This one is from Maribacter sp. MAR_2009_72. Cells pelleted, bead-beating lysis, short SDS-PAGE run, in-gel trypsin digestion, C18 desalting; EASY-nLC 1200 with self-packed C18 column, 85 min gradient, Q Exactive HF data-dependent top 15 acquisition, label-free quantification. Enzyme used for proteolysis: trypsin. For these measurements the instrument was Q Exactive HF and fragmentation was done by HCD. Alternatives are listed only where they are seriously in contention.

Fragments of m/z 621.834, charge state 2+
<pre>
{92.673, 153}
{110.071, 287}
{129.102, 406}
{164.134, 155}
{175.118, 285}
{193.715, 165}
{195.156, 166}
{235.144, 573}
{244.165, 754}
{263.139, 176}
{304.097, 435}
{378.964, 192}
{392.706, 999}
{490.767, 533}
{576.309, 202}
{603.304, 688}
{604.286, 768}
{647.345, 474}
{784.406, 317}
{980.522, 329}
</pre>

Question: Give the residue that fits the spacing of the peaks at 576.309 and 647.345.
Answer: With a residue mass of 71.037, alanine (A) matches the gap of 71.036.

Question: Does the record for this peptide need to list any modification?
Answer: No modifications to list.

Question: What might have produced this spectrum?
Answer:
1. VYPVHATSVNR	99%

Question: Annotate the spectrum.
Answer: y1 at 175.118, y5 at 576.309, y6 at 647.345, y7 at 784.406, y7++ at 392.706, y9 at 980.522, y9++ at 490.767, b2 at 263.139, a2 at 235.144, Imm-H at 110.071

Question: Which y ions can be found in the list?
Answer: y1, y5, y6, y7 and y9.

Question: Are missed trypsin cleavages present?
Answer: Zero missed sites.

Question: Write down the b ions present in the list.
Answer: b2.

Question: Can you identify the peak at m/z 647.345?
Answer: m/z 647.345 = y6; the last 6 residues (ATSVNR), charge 1+.